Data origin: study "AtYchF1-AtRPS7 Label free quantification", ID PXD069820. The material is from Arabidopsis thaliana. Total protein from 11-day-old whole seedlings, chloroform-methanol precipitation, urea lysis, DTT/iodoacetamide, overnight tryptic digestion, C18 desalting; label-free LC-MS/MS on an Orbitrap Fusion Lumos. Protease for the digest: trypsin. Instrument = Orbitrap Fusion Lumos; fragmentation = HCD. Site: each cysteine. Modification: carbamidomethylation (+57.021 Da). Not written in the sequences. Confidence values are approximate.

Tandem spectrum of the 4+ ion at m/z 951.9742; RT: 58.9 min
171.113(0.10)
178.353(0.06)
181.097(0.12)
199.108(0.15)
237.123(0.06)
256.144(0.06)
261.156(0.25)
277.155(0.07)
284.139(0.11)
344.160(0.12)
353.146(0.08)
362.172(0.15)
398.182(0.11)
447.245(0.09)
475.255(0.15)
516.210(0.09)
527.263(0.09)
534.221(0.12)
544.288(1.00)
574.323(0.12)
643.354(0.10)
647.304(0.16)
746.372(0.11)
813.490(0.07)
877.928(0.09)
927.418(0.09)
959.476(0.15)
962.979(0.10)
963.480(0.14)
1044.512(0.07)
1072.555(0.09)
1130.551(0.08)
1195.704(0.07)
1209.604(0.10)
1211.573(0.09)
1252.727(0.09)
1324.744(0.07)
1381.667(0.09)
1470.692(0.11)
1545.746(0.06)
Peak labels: {"y2 +NK": 261.156, "y4 +PW": 544.288, "y5 +V": 643.354, "y8 +GCV": 959.476, "y9 +L": 1072.555, "y12 +CTH": 1470.692, "y15^2+ +NAV": 877.928, "y17^2+ +GI": 962.979, "y18^2+ +Y": 1044.512, "y20^2+ +AT": 1130.551, "b5": 534.221, "b6 +L": 647.304, "b7 +V": 746.372, "y4-NH3": 527.263, "b4-H2O": 353.146, "b5-H2O": 516.210, "GI internal": 171.113, "PT-H2O internal": 181.097, "PT internal": 199.108, "PW-CO internal": 256.144, "YL internal": 277.155, "PW internal": 284.139, "PTY-H2O internal": 344.160, "PTY internal": 362.172, "PWN internal": 398.182, "PTYL internal": 475.255, "PTYLV internal": 574.323, "y17^2+ iso1": 963.480}
Possible identities:
#1 GDPTYLVVENDKTLATYGINAVCTHLGCVVPWNK [90%]
Modified residues: only the fixed ones
Formula: C169H262N44O52S2
Theoretical neutral mass: 3803.8651 Da
Cleavages seen: 13 of 33
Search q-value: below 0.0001
Order not shown by the fragments: G1-Y5, V8-L14, A15-T16, G18-I19, N20-V22, C23-H25, G27-V29, P31-W32, N33-K34